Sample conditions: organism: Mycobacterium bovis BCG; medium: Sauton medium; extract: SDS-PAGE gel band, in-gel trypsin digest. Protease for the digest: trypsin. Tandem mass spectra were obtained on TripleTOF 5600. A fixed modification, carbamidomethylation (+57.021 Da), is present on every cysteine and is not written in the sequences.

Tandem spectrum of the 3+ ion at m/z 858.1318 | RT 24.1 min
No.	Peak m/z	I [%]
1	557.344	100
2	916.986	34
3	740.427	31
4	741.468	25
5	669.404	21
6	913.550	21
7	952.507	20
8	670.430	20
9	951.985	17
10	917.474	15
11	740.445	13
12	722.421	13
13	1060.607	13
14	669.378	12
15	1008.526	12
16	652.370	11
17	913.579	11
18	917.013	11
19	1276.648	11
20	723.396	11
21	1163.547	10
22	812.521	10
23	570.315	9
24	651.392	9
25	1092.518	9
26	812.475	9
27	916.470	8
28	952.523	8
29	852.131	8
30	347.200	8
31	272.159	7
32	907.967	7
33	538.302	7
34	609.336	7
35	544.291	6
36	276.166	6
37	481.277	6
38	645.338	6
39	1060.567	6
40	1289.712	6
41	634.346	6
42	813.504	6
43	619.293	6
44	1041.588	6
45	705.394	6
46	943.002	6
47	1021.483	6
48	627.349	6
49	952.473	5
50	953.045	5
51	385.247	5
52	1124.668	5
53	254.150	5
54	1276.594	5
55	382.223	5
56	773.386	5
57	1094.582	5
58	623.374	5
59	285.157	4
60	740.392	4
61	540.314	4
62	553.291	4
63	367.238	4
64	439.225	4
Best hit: GITINAVAPGFIETQM(+15.99)TAAIPLATR
Confidence in the match: 0.99
PTMs: oxidation on M16
Monoisotopic mass: 2571.3731 Da
Share of listed intensity explained: 61%
Observed mass: 2571.374 Da
Residues whose order the peaks leave open: G1-T3, N5-A6, P9-F11, I12-E13, T14-Q15, T17-A18, P21-L22, T24-R25
Peak assignments: y2 = 276.17, y3 = 347.20, y5 = 557.34, y6 = 670.43, y7 = 741.47, y9 = 913.55, y10 = 1060.57, y12 = 1289.71, y12++ = 645.34, y17++ = 916.99, y18++ = 952.51, y21++ = 1094.58, b3 = 272.16, b4 = 385.25, b6 = 570.32, b7 = 669.40, b8 = 740.43, b11 = 1041.59, y5-NH3 = 540.31, y17-H2O++ = 907.97, b3-H2O = 254.15, b4-H2O = 367.24, b5-H2O = 481.28, b6-NH3 = 553.29, b7-H2O = 651.39, b7-NH3 = 652.37, b8-H2O = 722.42, b8-NH3 = 723.40, p-H2O+++ = 852.13, internal NAV = 285.16